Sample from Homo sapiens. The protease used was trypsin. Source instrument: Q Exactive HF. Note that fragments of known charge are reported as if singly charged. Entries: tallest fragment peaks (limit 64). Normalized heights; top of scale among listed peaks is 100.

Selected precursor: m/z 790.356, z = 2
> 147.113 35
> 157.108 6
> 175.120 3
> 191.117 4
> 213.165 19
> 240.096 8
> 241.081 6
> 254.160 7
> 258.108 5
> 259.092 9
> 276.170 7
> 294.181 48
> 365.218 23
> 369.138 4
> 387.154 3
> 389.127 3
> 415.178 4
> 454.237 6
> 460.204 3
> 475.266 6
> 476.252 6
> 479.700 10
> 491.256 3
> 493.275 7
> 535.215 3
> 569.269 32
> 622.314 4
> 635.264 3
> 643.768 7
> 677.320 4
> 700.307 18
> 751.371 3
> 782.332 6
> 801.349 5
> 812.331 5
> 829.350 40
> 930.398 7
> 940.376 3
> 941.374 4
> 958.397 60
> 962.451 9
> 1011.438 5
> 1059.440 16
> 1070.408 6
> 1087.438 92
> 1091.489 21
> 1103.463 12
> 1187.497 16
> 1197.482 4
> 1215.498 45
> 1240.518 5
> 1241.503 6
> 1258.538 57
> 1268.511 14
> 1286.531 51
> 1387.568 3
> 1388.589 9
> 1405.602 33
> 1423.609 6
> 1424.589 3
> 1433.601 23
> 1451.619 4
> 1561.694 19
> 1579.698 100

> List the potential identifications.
{"RPAEDMEEEQAFK": "99%"}

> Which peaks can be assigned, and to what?
* 1579.698 = precursor
* 1087.438 = b9
* 958.397 = b8
* 1258.538 = a11
* 1286.531 = b11
* 294.181 = y2
* 1215.498 = b10
* 829.350 = b7
* 147.113 = y1
* 1405.602 = y12-H2O
* 569.269 = b5
* 1433.601 = b12
* 365.218 = y3
* 700.307 = b6
* 1187.497 = a10
* 1059.440 = a9
* 1268.511 = b11-H2O
* 479.700 = b8²⁺
* 259.092 = internal EE
* 240.096 = internal EQ-H2O
* 254.160 = b2
* 493.275 = y4
* 643.768 = b11²⁺
* 930.398 = a8
* 276.170 = y2-H2O
* 1070.408 = b9-NH3
* 1423.609 = y12
* 476.252 = y4-NH3
* 454.237 = b4
* 475.266 = y4-H2O
* 241.081 = internal EE-H2O
* 258.108 = internal EQ
* 1011.438 = y8
* 812.331 = b7-NH3
* 622.314 = y5
* 941.374 = b8-NH3
* 415.178 = b7²⁺
* 1197.482 = b10-H2O
* 369.138 = internal EEQ-H2O
* 535.215 = b9-H2O²⁺
* 751.371 = y6
* 940.376 = b8-H2O
* 635.264 = b11-NH3²⁺
* 387.154 = internal EEQ

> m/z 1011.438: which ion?
mz=1011.438; ion=y8; description=the last 8 residues (MEEEQAFK), charge 1+

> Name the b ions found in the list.
b2, b4, b5, b6, b7, b8, b9, b10, b11 and b12.

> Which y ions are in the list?
y1, y2, y3, y4, y5, y6, y8 and y12.